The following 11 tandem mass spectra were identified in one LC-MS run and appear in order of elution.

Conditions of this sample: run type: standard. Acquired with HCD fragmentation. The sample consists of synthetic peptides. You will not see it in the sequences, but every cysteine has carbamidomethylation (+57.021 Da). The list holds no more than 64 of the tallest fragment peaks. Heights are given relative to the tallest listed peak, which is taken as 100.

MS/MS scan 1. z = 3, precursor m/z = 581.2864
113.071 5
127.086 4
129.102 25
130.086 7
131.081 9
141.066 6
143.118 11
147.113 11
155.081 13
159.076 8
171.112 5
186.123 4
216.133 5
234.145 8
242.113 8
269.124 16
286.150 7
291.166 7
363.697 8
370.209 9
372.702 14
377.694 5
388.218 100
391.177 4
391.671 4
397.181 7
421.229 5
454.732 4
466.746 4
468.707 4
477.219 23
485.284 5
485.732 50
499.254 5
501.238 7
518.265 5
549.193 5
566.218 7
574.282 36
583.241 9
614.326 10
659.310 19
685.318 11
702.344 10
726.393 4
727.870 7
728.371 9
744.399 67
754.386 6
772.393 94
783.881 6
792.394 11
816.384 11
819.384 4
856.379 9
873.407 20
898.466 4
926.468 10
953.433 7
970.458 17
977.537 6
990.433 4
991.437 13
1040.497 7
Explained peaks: y1 +K (147.113), y2 +S (234.145), y3 +G (291.166), y4 +P (388.218), y6 +GE (574.282), y7 +Q (702.344), y8 +N (816.384), y9 +G (873.407), y10 +P (970.458), y10(2+) (485.732), y15(2+) (727.870), y16(2+) +E (792.394), b2 +GT (159.076), b5 +EGR (501.238), b7 +TG (659.310), b8 +L (772.393), b10 +PG (926.468), y1-H2O (129.102), y1-NH3 (130.086), y2-H2O (216.133), y4-H2O (370.209), y5-H2O (499.254), y7-NH3 (685.318), y9-NH3 (856.379), y10-NH3 (953.433), y10-NH3(2+) (477.219), y16-NH3(2+) (783.881), b2-H2O (141.066), b8-H2O (754.386), b8-H2O(2+) (377.694), b10-H2O(2+) (454.732), a2 (131.081), a8 (744.399), internal-PG-CO (127.086), internal-GL-CO (143.118), internal-PG (155.081), internal-GL (171.112), internal-PGS (242.113), internal-PGN (269.124), internal-PGNQ (397.181), y15(2+) 13C (728.371)
Sequence: GTEGRTGLPGNQGEPGSK [0.99]
Formula: C70H116N24O28 | Theoretical neutral mass: 1740.8391 Da | Share of listed intensity explained: 83% | Measured neutral mass: 1740.837 Da | Residues the ladder does not order: G1-T2, G4-R5, T6-G7, G13-E14

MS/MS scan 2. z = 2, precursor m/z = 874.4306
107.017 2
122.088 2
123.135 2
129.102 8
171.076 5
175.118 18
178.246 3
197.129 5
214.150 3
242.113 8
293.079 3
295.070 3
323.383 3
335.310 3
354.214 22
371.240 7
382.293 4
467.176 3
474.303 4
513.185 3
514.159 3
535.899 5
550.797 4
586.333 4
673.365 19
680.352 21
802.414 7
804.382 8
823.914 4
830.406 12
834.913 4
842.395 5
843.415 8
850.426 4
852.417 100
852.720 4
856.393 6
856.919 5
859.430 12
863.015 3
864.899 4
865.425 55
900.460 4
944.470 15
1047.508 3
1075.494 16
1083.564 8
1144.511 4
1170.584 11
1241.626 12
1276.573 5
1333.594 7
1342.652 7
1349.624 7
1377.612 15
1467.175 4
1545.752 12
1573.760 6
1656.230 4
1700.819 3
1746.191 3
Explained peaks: y1 +R (175.118), y3 +PV (371.240), y6 +GGT (586.333), y7 +S (673.365), y8 +E (802.414), y10 +AA (944.470), y11(2+) +R (550.797), y14(2+) +TAS (680.352), y17(2+) +SAE (823.914), b8 (804.382), b11 +AAE (1075.494), b14 +SGG (1276.573), b15 +T (1377.612), b17 +PV (1573.760), y3-NH3 (354.214), y11-NH3 (1083.564), y12-NH3 (1170.584), y13-NH3 (1241.626), y14-NH3 (1342.652), b2-H2O (171.076), b3-H2O (242.113), b12-H2O (1144.511), a11 (1047.508), a15 (1349.624), a17 (1545.752), p-H2O(2+) (865.425), internal-PV (197.129)
Sequence: TSAETASRAAESGGTPVR [0.99]
Formula: C69H118N24O29 | Theoretical neutral mass: 1746.8497 Da | Share of listed intensity explained: 55% | Measured neutral mass: 1746.847 Da | Residues the ladder does not order: S2-E4, T5-S7, P16-V17

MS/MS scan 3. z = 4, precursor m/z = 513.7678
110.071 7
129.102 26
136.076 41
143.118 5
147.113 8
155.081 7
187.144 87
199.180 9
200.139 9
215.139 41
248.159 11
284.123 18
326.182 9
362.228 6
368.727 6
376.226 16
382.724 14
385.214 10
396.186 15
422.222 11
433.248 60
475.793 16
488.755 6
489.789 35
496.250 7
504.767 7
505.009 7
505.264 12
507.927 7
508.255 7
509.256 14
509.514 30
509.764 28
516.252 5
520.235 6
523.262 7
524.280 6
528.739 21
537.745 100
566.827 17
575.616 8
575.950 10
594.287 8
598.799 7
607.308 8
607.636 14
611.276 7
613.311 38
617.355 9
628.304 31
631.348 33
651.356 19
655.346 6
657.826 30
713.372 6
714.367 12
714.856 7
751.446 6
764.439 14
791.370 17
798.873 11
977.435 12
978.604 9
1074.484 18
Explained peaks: y1 +K (147.113), y2 +T (248.159), y5 +NEH (628.304), y6 +Y (791.370), y6(2+) (396.186), y8 +GE (977.435), y9 +P (1074.484), y9(2+) (537.745), y10(2+) +L (594.287), y14(2+) (798.873), y15(3+) +K (575.616), y16(3+) +I (613.311), b2 +TL (215.139), b7 (751.446), b7(2+) (376.226), b8(2+) +N (433.248), b9(2+) +L (489.789), b11(2+) +PG (566.827), b12(2+) +E (631.348), y1-H2O (129.102), y4-H2O (496.250), y5-NH3 (611.276), y9-H2O(2+) (528.739), a2 (187.144), p-NH3(4+) (509.514), internal-PG (155.081), internal-PGE (284.123), H immonium (110.071), Y immonium (136.076), p-NH3(4+) 13C (509.764), y15(3+) 13C (575.950)
Sequence: TLIKSAHNLPGEYNEHTK [0.99]
Formula: C90H142N26O29 | Theoretical neutral mass: 2051.0436 Da | Share of listed intensity explained: 71% | Measured neutral mass: 2051.042 Da | Residues the ladder does not order: T1-L2, S5-H7, N14-H16

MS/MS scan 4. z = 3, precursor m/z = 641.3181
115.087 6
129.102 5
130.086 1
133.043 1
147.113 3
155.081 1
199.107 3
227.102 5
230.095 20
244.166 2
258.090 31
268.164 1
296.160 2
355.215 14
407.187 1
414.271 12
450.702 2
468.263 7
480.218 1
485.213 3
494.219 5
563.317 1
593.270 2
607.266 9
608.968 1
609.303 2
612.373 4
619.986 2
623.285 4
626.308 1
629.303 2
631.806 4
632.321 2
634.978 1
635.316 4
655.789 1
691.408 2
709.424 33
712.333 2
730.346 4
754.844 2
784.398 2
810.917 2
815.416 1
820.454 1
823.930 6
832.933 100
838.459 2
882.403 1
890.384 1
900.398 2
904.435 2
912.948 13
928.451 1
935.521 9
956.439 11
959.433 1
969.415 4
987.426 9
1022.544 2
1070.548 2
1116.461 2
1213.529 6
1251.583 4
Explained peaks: y1 +K (147.113), y4 +PGL (414.271), y6 +PT (612.373), y7 +P (709.424), y7(2+) (355.215), y8 +E (838.459), y9 +P (935.521), y9(2+) (468.263), y10 +S (1022.544), y16(2+) (832.933), y17(2+) +C (912.948), y17(3+) (608.968), b2 +PC (258.090), b7(2+) (407.187), b8 +S (900.398), b8(2+) (450.702), b9 +S (987.426), b9(2+) (494.219), b11 +PE (1213.529), b11(2+) (607.266), b12(2+) +P (655.789), b14(2+) +PT (754.844), y1-H2O (129.102), y1-NH3 (130.086), y7-H2O (691.408), y8-H2O (820.454), y16-H2O(2+) (823.930), y17-NH3(2+) (904.435), b9-H2O (969.415), b9-H2O(2+) (485.213), a2 (230.095), a9 (959.433), p-H2O(3+) (635.316), internal-PG (155.081), internal-PT (199.107), internal-PE (227.102), internal-PGL (268.164), internal-PPT (296.160), internal-PPTPGL (563.317), C(cam) immonium (133.043), y17(3+) 13C (609.303)
Sequence: PCPSRNTSSPEPPTPGLK [0.99]
Formula: C81H132N24O28S | Theoretical neutral mass: 1920.9364 Da | Share of listed intensity explained: 85% | Measured neutral mass: 1920.932 Da | Residues the ladder does not order: P3-T7, P13-T14, P15-L17

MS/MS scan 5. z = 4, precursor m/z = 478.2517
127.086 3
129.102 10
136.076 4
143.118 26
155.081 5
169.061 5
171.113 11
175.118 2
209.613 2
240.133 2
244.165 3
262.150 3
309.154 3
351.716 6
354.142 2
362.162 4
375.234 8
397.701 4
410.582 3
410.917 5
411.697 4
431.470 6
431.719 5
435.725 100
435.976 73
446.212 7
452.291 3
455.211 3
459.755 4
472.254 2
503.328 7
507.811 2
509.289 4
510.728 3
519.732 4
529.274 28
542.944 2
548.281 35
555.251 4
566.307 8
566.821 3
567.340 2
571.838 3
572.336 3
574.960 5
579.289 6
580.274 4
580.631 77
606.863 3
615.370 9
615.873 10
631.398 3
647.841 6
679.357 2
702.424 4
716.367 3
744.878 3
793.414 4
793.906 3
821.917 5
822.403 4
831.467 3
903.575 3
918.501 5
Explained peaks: y1 +R (175.118), y2 +S (262.150), y3 +I (375.234), y4 +K (503.328), y6 +AQ (702.424), y6(2+) (351.716), y7 +E (831.467), y8 +S (918.501), y8(2+) (459.755), y9(2+) +V (509.289), y10(2+) +N (566.307), y11(2+) +Y (647.841), y12(2+) +H (716.367), y13(2+) +G (744.878), y14(2+) +P (793.414), y14(3+) (529.274), y15(2+) +G (821.917), y15(3+) (548.281), y16(3+) +P (580.631), y16(4+) (435.725), b2 +AV (171.113), b17(3+) (579.289), a2 (143.118), internal-PG-CO (127.086), internal-PG (155.081), internal-PGPG (309.154), internal-PGPGH (446.212), Y immonium (136.076), y16(4+) 13C (435.976)
Sequence: AVPGPGHYNVSEAQKISR [0.99]
Formula: C83H132N26O26 | Theoretical neutral mass: 1908.9806 Da | Share of listed intensity explained: 77% | Measured neutral mass: 1908.978 Da | Residues the ladder does not order: A1-V2, A13-Q14

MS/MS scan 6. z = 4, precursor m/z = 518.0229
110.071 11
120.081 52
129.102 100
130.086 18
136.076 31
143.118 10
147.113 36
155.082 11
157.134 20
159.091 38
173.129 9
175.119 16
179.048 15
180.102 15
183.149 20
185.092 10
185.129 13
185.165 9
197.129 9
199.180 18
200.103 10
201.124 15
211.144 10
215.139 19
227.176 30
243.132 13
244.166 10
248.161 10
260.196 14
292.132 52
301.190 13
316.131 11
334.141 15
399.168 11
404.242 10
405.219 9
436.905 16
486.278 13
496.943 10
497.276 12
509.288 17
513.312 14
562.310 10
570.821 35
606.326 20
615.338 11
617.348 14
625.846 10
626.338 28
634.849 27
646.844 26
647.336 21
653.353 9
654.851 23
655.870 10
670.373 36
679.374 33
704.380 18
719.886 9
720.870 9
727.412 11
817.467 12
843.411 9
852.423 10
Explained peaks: y1 +K (147.113), y2 +T (248.161), y9(2+) (513.312), y10(2+) +D (570.821), y11(2+) +Q (634.849), y12(2+) +A (670.373), y17(3+) (647.336), y1-H2O (129.102), y1-NH3 (130.086), y10-NH3(2+) (562.310), y11-H2O(2+) (625.846), y11-NH3(2+) (626.338), b3-H2O (399.168), W immonium (159.091)
Sequence: ETWEALAQDEGLRPPKTK [0.90]
Formula: C91H145N25O30 | Theoretical neutral mass: 2068.0589 Da | Share of listed intensity explained: 33% | Measured neutral mass: 2068.062 Da | Residues the ladder does not order: T2-L6, E10-K16

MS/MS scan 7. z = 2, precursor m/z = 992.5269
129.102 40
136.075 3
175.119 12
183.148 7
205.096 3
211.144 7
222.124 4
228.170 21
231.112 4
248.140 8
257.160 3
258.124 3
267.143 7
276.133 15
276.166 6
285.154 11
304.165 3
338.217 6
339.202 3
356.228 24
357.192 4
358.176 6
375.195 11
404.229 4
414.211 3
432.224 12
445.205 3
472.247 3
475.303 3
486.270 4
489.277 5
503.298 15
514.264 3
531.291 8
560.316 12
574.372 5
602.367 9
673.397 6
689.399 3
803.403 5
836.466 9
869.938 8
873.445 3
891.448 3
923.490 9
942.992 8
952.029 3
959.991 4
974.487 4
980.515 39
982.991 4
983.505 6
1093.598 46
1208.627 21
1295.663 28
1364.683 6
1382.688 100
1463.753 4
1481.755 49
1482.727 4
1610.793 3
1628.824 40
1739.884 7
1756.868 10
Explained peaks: y1 +R (175.119), y2 +T (276.166), y4 +NV (489.277), y5 +A (560.316), y6 +I (673.397), y7 +Y (836.466), y8 +S (923.490), y9 +G (980.515), y10 +L (1093.598), y11 +D (1208.627), y12 +S (1295.663), y13 +S (1382.688), y14 +V (1481.755), y15 +F (1628.824), y17(2+) +KQ (942.992), b2 +VK (228.170), b3 +Q (356.228), b4 +F (503.298), b5 +V (602.367), b6 +S (689.399), b8 +SD (891.448), y4-NH3 (472.247), y13-H2O (1364.683), y14-H2O (1463.753), y16-H2O(2+) (869.938), b2-NH3 (211.144), b3-H2O (338.217), b3-NH3 (339.202), b4-NH3 (486.270), b8-H2O (873.445), a4 (475.303), a5 (574.372), internal-QF-CO (248.140), internal-KQ (257.160), internal-QF (276.133), internal-ANV (285.154), internal-KQF (404.229), Y immonium (136.075)
Sequence: VKQFVSSDLGSYIANVTR [0.99]
Formula: C88H142N24O28 | Theoretical neutral mass: 1983.0425 Da | Share of listed intensity explained: 77% | Measured neutral mass: 1983.039 Da | Residues the ladder does not order: N15-V16

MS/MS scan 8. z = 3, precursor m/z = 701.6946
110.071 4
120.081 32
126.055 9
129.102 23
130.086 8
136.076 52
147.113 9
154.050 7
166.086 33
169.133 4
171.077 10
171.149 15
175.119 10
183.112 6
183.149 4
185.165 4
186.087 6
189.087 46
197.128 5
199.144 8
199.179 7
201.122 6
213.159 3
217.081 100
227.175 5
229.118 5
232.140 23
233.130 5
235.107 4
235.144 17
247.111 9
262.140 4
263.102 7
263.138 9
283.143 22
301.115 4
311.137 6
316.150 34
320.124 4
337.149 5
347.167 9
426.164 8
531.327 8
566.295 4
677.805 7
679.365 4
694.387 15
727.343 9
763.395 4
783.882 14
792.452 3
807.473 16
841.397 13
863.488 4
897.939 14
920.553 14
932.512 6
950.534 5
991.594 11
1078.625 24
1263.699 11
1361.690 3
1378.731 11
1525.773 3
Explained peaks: y1 +K (147.113), y2 +D (262.140), y4 +RL (531.327), y5 +Y (694.387), y6 +L (807.473), y7 +L (920.553), y8 +A (991.594), y9 +S (1078.625), y11 +GQ (1263.699), y12 +D (1378.731), y13(2+) +F (763.395), b2 +SE (217.081), b3 +V (316.150), y1-H2O (129.102), y1-NH3 (130.086), y12-NH3 (1361.690), a2 (189.087), internal-VV-CO (171.149), internal-GQ (186.087), internal-VV (199.144), internal-LL-CO (199.179), internal-EV-CO (201.122), internal-LL (227.175), internal-EV (229.118), internal-FD-CO (235.107), internal-VY-CO (235.144), internal-FD (263.102), internal-VY (263.138), internal-YF-CO (283.143), internal-DGQ (301.115), internal-YF (311.137), internal-FDG (320.124), internal-YFD (426.164), F immonium (120.081), Y immonium (136.076)
Sequence: SEVVYFDGQSALLYRLDK [0.99]
Formula: C96H147N23O30 | Theoretical neutral mass: 2102.0684 Da | Share of listed intensity explained: 70% | Measured neutral mass: 2102.062 Da | Residues the ladder does not order: S1-E2, V4-Y5, G8-Q9, R15-L16

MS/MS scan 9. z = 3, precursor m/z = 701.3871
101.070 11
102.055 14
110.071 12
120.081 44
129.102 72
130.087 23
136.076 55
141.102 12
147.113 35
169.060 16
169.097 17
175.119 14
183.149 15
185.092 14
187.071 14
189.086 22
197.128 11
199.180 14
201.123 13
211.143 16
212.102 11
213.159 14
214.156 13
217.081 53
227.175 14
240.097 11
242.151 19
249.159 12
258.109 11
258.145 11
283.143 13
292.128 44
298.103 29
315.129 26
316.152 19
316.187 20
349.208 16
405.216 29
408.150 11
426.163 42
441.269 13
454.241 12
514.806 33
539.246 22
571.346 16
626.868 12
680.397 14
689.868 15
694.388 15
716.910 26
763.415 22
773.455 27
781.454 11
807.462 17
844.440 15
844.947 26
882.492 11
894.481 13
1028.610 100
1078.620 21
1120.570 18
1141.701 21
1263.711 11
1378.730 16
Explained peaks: y1 +K (147.113), y3 +TT (349.208), y9 (1028.610), y9(2+) (514.806), y10 +L (1141.701), y10(2+) (571.346), y12(2+) +YQ (716.910), y13(2+) +L (773.455), b2 +EG (187.071), y1-H2O (129.102), y1-NH3 (130.087), y11-NH3(2+) (626.868), b2-H2O (169.060), b3-H2O (298.103), b4-H2O (426.163), b5-H2O (539.246), a1 (102.055), internal-GEQ (315.129), internal-LTT (316.187), internal-LYQ (405.216), internal-PNNK (454.241), Q immonium (101.070), Y immonium (136.076)
Sequence: EGEQLLYQLPNNKLLTTK [0.90]
Formula: C94H156N24O30 | Theoretical neutral mass: 2101.1419 Da | Share of listed intensity explained: 49% | Measured neutral mass: 2101.139 Da | Residues the ladder does not order: E1-G2, E3-L5, Y7-Q8, P10-L15
Probably co-isolated: SEVVYFDGQSALLYRLDK [z=3] - b2 (217.081), b3 (316.152), y5 (694.388), y9 (1078.620), y11 (1263.711), y12 (1378.730)

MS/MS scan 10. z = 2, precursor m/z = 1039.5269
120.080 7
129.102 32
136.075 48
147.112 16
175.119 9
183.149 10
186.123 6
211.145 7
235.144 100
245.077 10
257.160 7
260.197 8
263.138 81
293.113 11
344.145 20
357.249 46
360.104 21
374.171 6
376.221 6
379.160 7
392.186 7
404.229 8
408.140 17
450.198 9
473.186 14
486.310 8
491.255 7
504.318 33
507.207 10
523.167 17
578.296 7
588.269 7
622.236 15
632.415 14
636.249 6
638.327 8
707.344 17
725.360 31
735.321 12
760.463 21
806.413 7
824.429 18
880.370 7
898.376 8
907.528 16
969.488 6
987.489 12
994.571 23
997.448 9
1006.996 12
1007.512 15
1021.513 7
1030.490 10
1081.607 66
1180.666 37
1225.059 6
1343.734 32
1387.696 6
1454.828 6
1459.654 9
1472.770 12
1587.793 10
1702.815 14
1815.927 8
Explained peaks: y1 +K (147.112), y2 +I (260.197), y3 +P (357.249), y4 +F (504.318), y5 +K (632.415), y7 +GA (760.463), y8 +F (907.528), y9 +S (994.571), y10 +S (1081.607), y11 +V (1180.666), y12 +Y (1343.734), y13 +E (1472.770), y14 +D (1587.793), y15 +D (1702.815), y16 +L (1815.927), b2 +YV (263.138), b3 +L (376.221), b4 +D (491.255), b6 +DE (735.321), b7 +Y (898.376), b8 +V (997.448), y1-H2O (129.102), y4-H2O (486.310), b5-H2O (588.269), b7-H2O (880.370), a2 (235.144), internal-PI-CO (183.149), internal-PI (211.145), internal-DE (245.077), internal-GAK (257.160), internal-EY (293.113), internal-LDD (344.145), internal-DDE (360.104), internal-SSFG (379.160), internal-FGAK (404.229), internal-DEY (408.140), internal-LDDE (473.186), internal-DEYV (507.207), internal-DDEY (523.167), F immonium (120.080), Y immonium (136.075)
Sequence: YVLDDEYVSSFGAKFPIK [0.99]
Formula: C99H144N20O29 | Theoretical neutral mass: 2077.0408 Da | Share of listed intensity explained: 78% | Measured neutral mass: 2077.039 Da | Residues the ladder does not order: Y1-V2, G12-A13

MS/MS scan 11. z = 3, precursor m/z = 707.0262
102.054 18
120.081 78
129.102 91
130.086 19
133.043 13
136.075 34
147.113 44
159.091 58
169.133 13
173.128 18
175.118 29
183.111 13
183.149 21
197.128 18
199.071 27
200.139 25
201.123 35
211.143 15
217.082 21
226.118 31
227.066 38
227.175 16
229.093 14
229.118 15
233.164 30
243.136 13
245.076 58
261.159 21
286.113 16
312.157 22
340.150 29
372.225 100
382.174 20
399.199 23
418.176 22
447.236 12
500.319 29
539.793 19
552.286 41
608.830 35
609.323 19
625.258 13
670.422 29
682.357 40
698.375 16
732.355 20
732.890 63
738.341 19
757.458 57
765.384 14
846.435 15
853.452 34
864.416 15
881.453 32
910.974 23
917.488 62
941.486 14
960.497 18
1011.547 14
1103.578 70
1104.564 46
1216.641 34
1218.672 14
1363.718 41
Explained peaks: y1 +K (147.113), y3 +PQ (372.225), y4 +K (500.319), y6 +GL (670.422), y7 +S (757.458), y8 +C (917.488), y9(2+) +W (552.286), y10 +L (1216.641), y10(2+) (608.830), y11 +F (1363.718), y11(2+) (682.357), y15(2+) (881.453), b2 +ED (245.076), y1-H2O (129.102), y1-NH3 (130.086), b2-H2O (227.066), b3-H2O (340.150), b6-H2O (625.258), b7-H2O (738.341), a1 (102.054), a2 (217.082), internal-DL-CO (201.123), internal-PQ (226.118), internal-NN (229.093), internal-DL (229.118), internal-IF-CO (233.164), internal-IF (261.159), internal-GNN (286.113), internal-LGNN (399.199), internal-CSGL (418.176), internal-FLW (447.236), F immonium (120.081), C(cam) immonium (133.043), W immonium (159.091)
Sequence: EDLGNNIFLWCSGLKPQK [0.99]
Formula: C95H147N25O28S | Theoretical neutral mass: 2118.0568 Da | Share of listed intensity explained: 64% | Measured neutral mass: 2118.057 Da | Residues the ladder does not order: E1-D2, G4-I7, G13-L14, P16-Q17